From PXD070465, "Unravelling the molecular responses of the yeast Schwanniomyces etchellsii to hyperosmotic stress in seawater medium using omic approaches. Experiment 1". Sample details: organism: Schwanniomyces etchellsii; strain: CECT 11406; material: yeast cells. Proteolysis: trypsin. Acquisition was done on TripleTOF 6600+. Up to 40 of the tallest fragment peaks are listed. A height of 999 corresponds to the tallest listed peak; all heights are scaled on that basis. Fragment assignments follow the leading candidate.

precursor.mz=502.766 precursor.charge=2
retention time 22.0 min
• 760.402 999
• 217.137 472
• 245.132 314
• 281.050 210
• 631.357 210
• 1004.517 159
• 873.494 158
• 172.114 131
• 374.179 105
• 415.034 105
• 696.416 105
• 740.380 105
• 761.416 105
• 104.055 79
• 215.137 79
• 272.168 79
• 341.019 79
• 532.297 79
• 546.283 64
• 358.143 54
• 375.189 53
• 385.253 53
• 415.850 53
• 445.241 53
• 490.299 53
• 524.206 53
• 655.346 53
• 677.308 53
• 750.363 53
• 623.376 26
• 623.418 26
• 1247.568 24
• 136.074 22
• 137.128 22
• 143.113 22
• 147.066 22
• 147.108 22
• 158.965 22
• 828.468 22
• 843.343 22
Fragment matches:
272.168 → y2 +PR
385.253 → y3 +L
532.297 → y4 +M(ox)
631.357 → y5 +V
760.402 → y6 +E
873.494 → y7 +I
245.132 → b2 +MI
374.179 → b3 +E
217.137 → a2
104.055 → M immonium
Peptide candidates:
1) MIEVM(ox)LPR, probability 99%
Theoretical neutral mass: 1003.5195 Da
Measured neutral mass: 1003.517 Da
Order not shown by the fragments: P7-R8